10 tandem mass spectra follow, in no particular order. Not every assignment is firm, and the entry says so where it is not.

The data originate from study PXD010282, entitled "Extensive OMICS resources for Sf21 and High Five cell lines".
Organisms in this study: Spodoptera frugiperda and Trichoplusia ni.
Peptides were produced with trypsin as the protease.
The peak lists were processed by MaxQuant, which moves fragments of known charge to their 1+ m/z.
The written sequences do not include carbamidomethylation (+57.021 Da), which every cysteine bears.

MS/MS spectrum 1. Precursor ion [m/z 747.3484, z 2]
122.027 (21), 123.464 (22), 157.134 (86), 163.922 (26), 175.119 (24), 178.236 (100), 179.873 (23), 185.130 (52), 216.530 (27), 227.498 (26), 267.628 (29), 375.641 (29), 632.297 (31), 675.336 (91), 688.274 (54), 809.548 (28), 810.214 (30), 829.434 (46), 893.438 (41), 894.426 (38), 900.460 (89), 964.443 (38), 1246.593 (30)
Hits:
#1 LAESEAM[+15.9949]ASANVER: 75%
#2 none of these: 25%
Peak annotations:
122.027 21 ?
123.464 22 ?
157.134 86 a2
163.922 26 ?
175.119 24 y1
178.236 100 ?
179.873 23 ?
185.130 52 b2
216.530 27 ?
227.498 26 ?
267.628 29 ?
375.641 29 ?
632.297 31 ?
675.336 91 y6
688.274 54 ?
809.548 28 ?
810.214 30 ?
829.434 46 ?
893.438 41 ?
894.426 38 ?
900.460 89 y9-CH4SO
964.443 38 y9
1246.593 30 ?

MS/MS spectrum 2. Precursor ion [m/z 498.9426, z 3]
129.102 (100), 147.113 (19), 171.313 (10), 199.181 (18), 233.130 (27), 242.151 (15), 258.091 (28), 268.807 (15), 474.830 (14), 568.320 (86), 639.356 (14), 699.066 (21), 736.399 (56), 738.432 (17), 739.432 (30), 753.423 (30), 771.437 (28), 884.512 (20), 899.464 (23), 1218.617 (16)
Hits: no confident match

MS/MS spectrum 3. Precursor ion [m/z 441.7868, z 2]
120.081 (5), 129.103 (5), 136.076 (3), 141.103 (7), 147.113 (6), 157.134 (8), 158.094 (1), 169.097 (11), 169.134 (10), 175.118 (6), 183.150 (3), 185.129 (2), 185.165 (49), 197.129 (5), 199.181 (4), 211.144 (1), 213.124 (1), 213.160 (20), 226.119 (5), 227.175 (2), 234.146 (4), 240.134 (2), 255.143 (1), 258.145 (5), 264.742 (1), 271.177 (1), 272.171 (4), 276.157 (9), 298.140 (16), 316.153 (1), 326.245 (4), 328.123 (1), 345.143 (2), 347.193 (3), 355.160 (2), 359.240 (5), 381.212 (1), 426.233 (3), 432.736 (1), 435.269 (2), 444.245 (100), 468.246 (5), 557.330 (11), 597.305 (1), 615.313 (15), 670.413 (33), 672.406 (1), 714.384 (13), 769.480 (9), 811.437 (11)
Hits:
#1 LVLIPAEK: 99%
Peak annotations:
120.081 5 ?
129.103 5 y1-H2O
136.076 3 ?
141.103 7 internal-PA-CO
147.113 6 y1
157.134 8 ?
158.094 1 ?
169.097 11 internal-PA
169.134 10 ?
175.118 6 ?
183.150 3 internal-IP-CO
185.129 2 ?
185.165 49 a2
197.129 5 ?
199.181 4 internal-LI-CO
211.144 1 internal-IP
213.124 1 ?
213.160 20 b2
226.119 5 ?
227.175 2 internal-LI
234.146 4 ?
240.134 2 ?
255.143 1 ?
258.145 5 y2-H2O
264.742 1 ?
271.177 1 ?
272.171 4 ?
276.157 9 y2
298.140 16 internal-PAE
316.153 1 ?
326.245 4 b3
328.123 1 ?
345.143 2 ?
347.193 3 y3
355.160 2 ?
359.240 5 ?
381.212 1 ?
426.233 3 y4-H2O
432.736 1 ?
435.269 2 ?
444.245 100 y4
468.246 5 ?
557.330 11 y5
597.305 1 ?
615.313 15 ?
670.413 33 y6
672.406 1 ?
714.384 13 ?
769.480 9 y7
811.437 11 ?

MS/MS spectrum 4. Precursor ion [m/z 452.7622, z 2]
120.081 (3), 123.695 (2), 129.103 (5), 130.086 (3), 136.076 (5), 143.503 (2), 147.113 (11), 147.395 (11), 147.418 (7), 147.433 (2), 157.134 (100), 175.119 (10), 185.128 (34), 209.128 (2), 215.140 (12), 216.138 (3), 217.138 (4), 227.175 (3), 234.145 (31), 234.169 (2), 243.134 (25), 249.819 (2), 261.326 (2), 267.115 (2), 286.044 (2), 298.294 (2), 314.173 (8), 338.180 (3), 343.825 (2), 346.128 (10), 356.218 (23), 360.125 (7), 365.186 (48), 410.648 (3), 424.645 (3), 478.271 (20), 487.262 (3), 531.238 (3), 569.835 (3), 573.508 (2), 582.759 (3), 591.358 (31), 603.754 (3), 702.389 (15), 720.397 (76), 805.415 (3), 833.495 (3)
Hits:
#1 ALELIMSK: 99%
Peak annotations:
120.081 3 ?
123.695 2 ?
129.103 5 y1-H2O
130.086 3 y1-NH3
136.076 5 ?
143.503 2 ?
147.113 11 y1
147.395 11 ?
147.418 7 ?
147.433 2 ?
157.134 100 a2
175.119 10 ?
185.128 34 b2
209.128 2 ?
215.140 12 internal-LE-CO
216.138 3 y2-H2O
217.138 4 ?
227.175 3 internal-LI
234.145 31 y2
234.169 2 ?
243.134 25 internal-LE
249.819 2 ?
261.326 2 ?
267.115 2 ?
286.044 2 ?
298.294 2 ?
314.173 8 b3
338.180 3 ?
343.825 2 ?
346.128 10 ?
356.218 23 internal-LEL
360.125 7 ?
365.186 48 y3
410.648 3 ?
424.645 3 ?
478.271 20 y4
487.262 3 internal-ELIM
531.238 3 ?
569.835 3 ?
573.508 2 ?
582.759 3 ?
591.358 31 y5
603.754 3 ?
702.389 15 y6-H2O
720.397 76 y6
805.415 3 ?
833.495 3 ?

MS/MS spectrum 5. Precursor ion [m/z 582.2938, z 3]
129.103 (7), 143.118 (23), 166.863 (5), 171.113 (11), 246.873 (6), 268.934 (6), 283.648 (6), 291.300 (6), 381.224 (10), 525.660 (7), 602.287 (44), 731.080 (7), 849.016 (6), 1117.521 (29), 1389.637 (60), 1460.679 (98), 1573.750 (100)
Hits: not identified

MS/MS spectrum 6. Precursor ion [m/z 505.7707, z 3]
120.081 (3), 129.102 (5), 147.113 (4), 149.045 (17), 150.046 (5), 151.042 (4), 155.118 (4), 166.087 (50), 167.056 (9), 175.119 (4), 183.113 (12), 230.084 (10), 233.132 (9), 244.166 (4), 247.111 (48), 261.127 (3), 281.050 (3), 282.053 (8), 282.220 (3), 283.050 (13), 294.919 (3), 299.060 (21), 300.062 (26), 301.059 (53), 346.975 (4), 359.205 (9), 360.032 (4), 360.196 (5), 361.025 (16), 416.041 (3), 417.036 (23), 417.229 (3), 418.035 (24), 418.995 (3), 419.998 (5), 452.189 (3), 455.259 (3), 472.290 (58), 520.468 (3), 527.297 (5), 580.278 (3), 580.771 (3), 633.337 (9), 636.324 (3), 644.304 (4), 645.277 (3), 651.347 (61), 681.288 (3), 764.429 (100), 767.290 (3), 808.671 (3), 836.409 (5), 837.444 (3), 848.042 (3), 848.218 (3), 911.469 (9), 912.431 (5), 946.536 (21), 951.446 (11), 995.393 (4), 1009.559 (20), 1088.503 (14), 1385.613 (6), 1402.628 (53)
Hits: no reliable match

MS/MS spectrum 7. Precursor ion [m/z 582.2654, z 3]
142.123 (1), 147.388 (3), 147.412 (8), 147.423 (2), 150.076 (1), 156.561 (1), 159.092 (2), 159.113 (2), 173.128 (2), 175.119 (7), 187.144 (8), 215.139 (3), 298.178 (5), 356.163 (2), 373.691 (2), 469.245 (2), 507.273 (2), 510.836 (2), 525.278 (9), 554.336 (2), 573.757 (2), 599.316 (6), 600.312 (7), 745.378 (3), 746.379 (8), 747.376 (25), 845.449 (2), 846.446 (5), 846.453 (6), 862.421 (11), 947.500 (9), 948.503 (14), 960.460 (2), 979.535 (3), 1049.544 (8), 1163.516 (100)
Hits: not identified

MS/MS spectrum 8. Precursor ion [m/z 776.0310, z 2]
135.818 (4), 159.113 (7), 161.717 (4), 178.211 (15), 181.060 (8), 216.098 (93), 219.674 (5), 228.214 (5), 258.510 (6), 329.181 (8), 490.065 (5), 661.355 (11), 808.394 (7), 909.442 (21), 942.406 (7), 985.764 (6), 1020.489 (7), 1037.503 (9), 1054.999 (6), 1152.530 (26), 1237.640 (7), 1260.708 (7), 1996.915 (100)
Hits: unidentified

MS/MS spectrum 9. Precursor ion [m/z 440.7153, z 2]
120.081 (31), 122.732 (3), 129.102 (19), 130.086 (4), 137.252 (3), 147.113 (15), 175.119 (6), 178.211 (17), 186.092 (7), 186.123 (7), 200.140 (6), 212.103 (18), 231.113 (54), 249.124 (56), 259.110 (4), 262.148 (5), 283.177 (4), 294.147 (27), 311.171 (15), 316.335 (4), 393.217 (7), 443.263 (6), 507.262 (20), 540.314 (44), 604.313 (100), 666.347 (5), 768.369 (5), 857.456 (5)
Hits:
#1 EFPNVM[+15.9949]K: 95%
Peak annotations:
120.081 31 imm. F
122.732 3 ?
129.102 19 y1-H2O
130.086 4 y1-NH3
137.252 3 ?
147.113 15 y1
175.119 6 ?
178.211 17 ?
186.092 7 ?
186.123 7 ?
200.140 6 ?
212.103 18 internal-PN
231.113 54 ?
249.124 56 a2
259.110 4 b2-H2O
262.148 5 ?
283.177 4 ?
294.147 27 y2
311.171 15 internal-PNV
316.335 4 ?
393.217 7 y3
443.263 6 y4-CH4SO
507.262 20 y4
540.314 44 y5-CH4SO
604.313 100 y5
666.347 5 ?
768.369 5 ?
857.456 5 ?

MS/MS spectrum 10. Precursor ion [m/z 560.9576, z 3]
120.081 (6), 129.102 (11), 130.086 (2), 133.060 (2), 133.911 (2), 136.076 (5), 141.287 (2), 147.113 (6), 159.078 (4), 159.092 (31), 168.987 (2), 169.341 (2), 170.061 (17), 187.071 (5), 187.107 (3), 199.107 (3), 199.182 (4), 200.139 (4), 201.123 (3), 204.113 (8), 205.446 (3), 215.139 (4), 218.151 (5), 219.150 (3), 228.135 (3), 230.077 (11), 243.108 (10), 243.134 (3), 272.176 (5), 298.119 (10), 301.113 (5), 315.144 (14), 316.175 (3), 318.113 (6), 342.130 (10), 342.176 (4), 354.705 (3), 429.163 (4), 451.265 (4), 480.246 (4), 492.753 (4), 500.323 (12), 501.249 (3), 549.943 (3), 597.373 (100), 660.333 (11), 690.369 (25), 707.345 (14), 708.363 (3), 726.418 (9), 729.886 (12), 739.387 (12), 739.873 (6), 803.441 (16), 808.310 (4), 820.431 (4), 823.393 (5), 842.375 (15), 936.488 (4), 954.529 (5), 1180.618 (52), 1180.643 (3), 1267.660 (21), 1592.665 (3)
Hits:
#1 WQVSPEDLEPPQKK: 99%
Peak annotations:
120.081 6 ?
129.102 11 y1-H2O
130.086 2 y1-NH3
133.060 2 ?
133.911 2 ?
136.076 5 ?
141.287 2 ?
147.113 6 y1
159.078 4 ?
159.092 31 imm. W
168.987 2 ?
169.341 2 ?
170.061 17 ?
187.071 5 ?
187.107 3 internal-VS
199.107 3 ?
199.182 4 ?
200.139 4 internal-QV-CO
201.123 3 ?
204.113 8 ?
205.446 3 ?
215.139 4 internal-LE-CO
218.151 5 ?
219.150 3 ?
228.135 3 internal-QV
230.077 11 ?
243.108 10 ?
243.134 3 internal-LE
272.176 5 ?
298.119 10 b2-NH3
301.113 5 ?
315.144 14 b2
316.175 3 ?
318.113 6 ?
342.130 10 internal-PED
342.176 4 ?
354.705 3 y6-H2O++
429.163 4 internal-SPED
451.265 4 internal-PPQK
480.246 4 ?
492.753 4 ?
500.323 12 y4
501.249 3 b4
549.943 3 ?
597.373 100 y5
660.333 11 ?
690.369 25 ?
707.345 14 ?
708.363 3 ?
726.418 9 y6
729.886 12 ?
739.387 12 y13-NH3++
739.873 6 ?
803.441 16 ?
808.310 4 ?
820.431 4 ?
823.393 5 ?
842.375 15 b7
936.488 4 ?
954.529 5 y8
1180.618 52 y10
1180.643 3 ?
1267.660 21 y11
1592.665 3 ?